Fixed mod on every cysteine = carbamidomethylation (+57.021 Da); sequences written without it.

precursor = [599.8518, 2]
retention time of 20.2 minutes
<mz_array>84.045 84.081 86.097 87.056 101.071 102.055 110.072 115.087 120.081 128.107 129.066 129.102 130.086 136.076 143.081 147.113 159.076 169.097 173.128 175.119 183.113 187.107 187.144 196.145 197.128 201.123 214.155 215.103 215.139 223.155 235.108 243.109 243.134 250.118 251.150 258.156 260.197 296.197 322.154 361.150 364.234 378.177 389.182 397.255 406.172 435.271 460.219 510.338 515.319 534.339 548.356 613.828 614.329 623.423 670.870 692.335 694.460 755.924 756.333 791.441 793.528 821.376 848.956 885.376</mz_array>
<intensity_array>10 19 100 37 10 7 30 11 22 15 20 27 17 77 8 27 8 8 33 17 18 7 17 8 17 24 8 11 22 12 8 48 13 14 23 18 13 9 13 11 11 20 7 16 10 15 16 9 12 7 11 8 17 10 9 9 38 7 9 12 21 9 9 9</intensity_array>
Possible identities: {"AGNYVAILHIK": 0.99}
Mods: none; Formula: C56H91N15O14; Theoretical neutral mass: 1197.6870 Da; Bond coverage: 9 of 10; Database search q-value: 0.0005; Neutral mass: 1197.689 Da
Interpreted peaks:
L/I immonium	86.097
Y immonium	136.076
b3	243.109
y6	694.460
N immonium	87.056
H immonium	110.072
y1	147.113
y1-H2O	129.102
y7	793.528
a4	378.177
b2	129.066
K-NH3 immonium	84.081
y1-NH3	130.086
y3	397.255
int AILH	435.271
y2	260.197
int ILH	364.234
b4	406.172
a2	101.071
y5	623.423
y4	510.338

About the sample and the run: The digest was prepared with trypsin. Instrument: Q Exactive, HCD.